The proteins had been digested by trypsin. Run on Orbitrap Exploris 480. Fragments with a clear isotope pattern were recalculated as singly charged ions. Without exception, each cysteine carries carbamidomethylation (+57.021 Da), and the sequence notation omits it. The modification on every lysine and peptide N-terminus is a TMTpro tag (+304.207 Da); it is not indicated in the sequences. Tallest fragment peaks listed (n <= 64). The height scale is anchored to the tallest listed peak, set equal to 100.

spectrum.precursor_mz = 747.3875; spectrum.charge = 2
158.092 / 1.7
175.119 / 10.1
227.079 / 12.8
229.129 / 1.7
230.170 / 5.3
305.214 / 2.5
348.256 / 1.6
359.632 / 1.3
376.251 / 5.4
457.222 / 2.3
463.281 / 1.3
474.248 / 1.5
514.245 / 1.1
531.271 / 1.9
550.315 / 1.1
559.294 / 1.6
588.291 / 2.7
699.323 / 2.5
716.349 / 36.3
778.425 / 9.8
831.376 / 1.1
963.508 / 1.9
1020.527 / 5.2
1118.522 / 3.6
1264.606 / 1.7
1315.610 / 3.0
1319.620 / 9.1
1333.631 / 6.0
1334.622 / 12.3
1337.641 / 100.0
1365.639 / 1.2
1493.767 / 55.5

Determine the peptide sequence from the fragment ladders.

A neutral mass of 1492.760 Da follows from the precursor at m/z 747.3875 with charge 2+.

In the y series, reading runs from the C-terminus and begins at water plus a proton (19.018):
y1 175.119: +156.101 = R
y? 474.248: +299.129 = an unassigned stretch
y? 531.271: +57.023 = G
y? 588.291: +57.020 = G
y? 716.349: +128.058 = Q
y? 831.376: +115.027 = D
y? 1118.522: +287.146 = a gap that may be M + R, or T + W (this step gives no order)
Intact peptide (MH+) less the final y ion: 375.25 = A with the terminal +304.21

Reading the b ions from the N-terminus, with a proton (1.007) as the start:
b1 376.251: +375.244 = A with the terminal +304.21
b2 463.281: +87.030 = S
b3 550.315: +87.034 = S
b5 778.425: +228.110 = a gap that may be D + L/I, or E + V, or M + P (this step gives no order)
b7 963.508: +185.083 = a gap that may be A + N, or G + Q (this step gives no order)
b8 1020.527: +57.019 = G

Given the precursor mass, the b ion at 550.315 and the y ion at 831.376 break bonds that are 113.08 apart: L/I

Combined: ASSLDQGG<299.129>R. These steps give only the mass of each gap. Each L may be isoleucine.

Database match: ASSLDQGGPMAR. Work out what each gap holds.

299.129: PMA, 299.130 by calculation
Calculated mass 1492.763 Da; observed 1492.760 Da.

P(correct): 99%
Ion assignments: 1493.77 is prec; 716.35 is y7; 175.12 is y1; 778.43 is b5; 376.25 is b1; 1020.53 is b8; 1118.52 is y11; 588.29 is y6; 305.21 is cleaved tag; 699.32 is y7-NH3; 457.22 is y4-NH3; 963.51 is b7; 531.27 is y5; 158.09 is y1-NH3; 229.13 is y2-NH3; 348.26 is a1; 474.25 is y4; 463.28 is b2; 514.25 is y5-NH3; 550.32 is b3; 831.38 is y8